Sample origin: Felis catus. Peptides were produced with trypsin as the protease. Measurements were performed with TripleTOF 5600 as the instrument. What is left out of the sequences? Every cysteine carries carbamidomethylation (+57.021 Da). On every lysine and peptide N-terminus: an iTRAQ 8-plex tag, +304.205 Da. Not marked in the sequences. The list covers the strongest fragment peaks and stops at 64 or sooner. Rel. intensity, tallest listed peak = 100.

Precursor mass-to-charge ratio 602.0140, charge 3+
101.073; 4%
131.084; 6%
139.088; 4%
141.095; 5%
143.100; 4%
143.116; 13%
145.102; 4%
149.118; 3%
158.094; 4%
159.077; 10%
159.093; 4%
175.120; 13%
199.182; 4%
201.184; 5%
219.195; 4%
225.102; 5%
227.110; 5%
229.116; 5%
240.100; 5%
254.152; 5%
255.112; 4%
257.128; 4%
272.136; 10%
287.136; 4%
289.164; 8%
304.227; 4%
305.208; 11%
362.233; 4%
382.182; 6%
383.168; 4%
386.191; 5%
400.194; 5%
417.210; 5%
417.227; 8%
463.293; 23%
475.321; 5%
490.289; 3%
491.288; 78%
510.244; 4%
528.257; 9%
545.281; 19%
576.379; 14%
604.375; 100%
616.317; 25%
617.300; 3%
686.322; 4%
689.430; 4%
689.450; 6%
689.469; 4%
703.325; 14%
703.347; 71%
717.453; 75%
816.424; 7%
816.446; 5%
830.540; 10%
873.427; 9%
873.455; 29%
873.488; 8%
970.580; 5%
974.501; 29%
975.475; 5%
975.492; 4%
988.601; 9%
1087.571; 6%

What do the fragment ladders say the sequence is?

Neutral mass 1803.020 Da (precursor m/z 602.0140, 3+).

y ions read from the C-terminal end; the starting point is water plus a proton (19.018):
y1 175.120: +156.102 = R
y2 289.164: +114.044 = N
y3 417.227: +128.063 = Q
y4 545.281: +128.054 = Q
y5 616.317: +71.036 = A
y6 703.347: +87.030 = S
y7 816.424: +113.077 = L/I
y8 873.455: +57.031 = G
y9 974.501: +101.046 = T
y10 1087.571: +113.070 = L/I
The gap from the last y ion to the whole peptide (MH+) is 716.46, which corresponds to an unassigned stretch

Series: b; read from: N-terminus; start: a proton (1.007):
b1 491.288: +490.281 = W with the terminal +304.21
b2 604.375: +113.087 = L/I
b3 717.453: +113.078 = L/I
b4 830.540: +113.087 = L/I
b6 988.601: +158.061 = maybe A + S, or G + T; order not shown

So the match is WLLLTGISAQQNR, and its mass works out to 1803.031 Da. The steps do not tell L from I, so the letters chosen there are not shown by the ladders.

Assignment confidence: 99%
Fragment assignments: y1 at 175.120, y2 at 289.164, y3 at 417.227, y4 at 545.281, y5 at 616.317, y6 at 703.347, y7 at 816.424, y8 at 873.455, y9 at 974.501, y10 at 1087.571, b1 at 491.288, b2 at 604.375, b3 at 717.453, b4 at 830.540, b6 at 988.601, y1-NH3 at 158.094, y2-NH3 at 272.136, y3-NH3 at 400.194, y4-NH3 at 528.257, y6-NH3 at 686.322, a1 at 463.293, a2 at 576.379, a3 at 689.469, TG internal at 159.077, SAQ internal at 287.136, immonium W at 159.093